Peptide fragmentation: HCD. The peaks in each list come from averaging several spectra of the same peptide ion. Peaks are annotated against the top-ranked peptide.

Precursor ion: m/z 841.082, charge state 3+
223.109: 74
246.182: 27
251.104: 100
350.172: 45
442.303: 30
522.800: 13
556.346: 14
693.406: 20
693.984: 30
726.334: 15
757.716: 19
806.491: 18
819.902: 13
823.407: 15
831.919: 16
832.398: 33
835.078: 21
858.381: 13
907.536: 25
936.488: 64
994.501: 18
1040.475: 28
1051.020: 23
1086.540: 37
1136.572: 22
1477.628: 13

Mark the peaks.
a2 (223.109), y2 (246.182), b2 (251.104), b3 (350.172), y4 (442.303), y9^2 (522.800), y5 (556.346), y6 (693.406), y21^3 (757.716), y7 (806.491), parent-H2O^3 (835.078), b16^2 (858.381), y8 (907.536), y17^2 (936.488), b19^2 (1040.475), y19^2 (1051.020), y20^2 (1086.540)

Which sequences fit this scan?
SYVANDPEKASDEAHTIHNPVVK, probability 99%